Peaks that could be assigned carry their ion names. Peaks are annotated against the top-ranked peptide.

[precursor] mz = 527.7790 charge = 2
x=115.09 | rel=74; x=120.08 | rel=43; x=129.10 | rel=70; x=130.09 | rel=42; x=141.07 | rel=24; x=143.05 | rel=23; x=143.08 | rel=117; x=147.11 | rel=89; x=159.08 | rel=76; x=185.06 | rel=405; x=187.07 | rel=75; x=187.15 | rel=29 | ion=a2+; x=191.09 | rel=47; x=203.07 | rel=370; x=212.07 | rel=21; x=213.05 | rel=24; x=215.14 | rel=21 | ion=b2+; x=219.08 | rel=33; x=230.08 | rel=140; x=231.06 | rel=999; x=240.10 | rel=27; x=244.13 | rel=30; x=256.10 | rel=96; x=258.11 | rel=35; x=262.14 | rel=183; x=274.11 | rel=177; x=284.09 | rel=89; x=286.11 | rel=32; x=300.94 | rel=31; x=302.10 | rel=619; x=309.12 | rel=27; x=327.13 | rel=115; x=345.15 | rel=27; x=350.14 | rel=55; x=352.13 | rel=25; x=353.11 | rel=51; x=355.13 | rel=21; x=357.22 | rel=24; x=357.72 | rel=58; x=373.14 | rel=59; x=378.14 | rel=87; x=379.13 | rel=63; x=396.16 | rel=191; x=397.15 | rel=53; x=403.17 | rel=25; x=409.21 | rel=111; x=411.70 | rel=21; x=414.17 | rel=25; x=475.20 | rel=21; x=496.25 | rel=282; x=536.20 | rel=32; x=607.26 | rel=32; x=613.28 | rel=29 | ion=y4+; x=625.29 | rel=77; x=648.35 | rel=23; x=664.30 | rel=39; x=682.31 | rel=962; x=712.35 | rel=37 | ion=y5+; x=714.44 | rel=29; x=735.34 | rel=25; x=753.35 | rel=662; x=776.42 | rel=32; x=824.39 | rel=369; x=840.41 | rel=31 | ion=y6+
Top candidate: ITQVM(ox)QYR
Assignment confidence: strong, 90%
Other contenders: none
PTMs: oxidation on M5; Chemical formula: C45H75N13O14S; Error: +14.9 ppm; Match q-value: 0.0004; Precursor neutral mass: 1053.543 Da; Residues the ladder does not order: I1-T2, M5-R8

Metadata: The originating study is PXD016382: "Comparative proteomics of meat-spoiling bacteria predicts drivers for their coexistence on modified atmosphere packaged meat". Experimental condition: material: bacterial cells; medium: meat simulation medium; time: exponential growth phase. The peptides result from digestion with trypsin. Mass spectrometer Q Exactive HF-X, fragmentation HCD.